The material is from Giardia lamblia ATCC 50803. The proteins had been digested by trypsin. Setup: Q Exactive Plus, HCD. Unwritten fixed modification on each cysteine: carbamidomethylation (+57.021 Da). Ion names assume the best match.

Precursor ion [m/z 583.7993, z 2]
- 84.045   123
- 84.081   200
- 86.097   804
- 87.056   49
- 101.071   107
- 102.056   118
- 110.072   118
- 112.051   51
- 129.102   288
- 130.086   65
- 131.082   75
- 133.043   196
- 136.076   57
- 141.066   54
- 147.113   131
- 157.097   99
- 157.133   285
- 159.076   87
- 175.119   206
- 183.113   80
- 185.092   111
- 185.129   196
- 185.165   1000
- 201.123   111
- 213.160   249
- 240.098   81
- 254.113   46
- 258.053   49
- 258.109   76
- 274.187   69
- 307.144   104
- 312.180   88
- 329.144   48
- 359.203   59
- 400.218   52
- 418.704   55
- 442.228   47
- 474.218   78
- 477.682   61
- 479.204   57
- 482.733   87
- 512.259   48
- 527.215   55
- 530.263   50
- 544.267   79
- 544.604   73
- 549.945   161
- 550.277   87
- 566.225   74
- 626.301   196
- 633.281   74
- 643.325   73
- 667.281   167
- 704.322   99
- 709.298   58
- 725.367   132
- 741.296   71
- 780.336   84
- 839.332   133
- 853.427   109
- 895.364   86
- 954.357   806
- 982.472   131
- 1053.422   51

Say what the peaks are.
175.119 y1 +R
312.180 y2 +H
512.259 y4 +AE
626.301 y5 +N
725.367 y6 +V
853.427 y7 +Q
982.472 y8 +E
185.129 b2 +AL
442.228 b4 +EQ
418.704 y7-NH3^2
482.733 y8-H2O^2
157.133 a2
84.045 imm E-H2O
86.097 imm L/I
87.056 imm N
101.071 imm Q
102.056 imm E
110.072 imm H

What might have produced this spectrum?
ALEQVNAEHR
Match confidence: 99%

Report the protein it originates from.
Uncharacterized protein (GL50803_006558, D3KHC7, Giardia intestinalis), residues 220 to 229.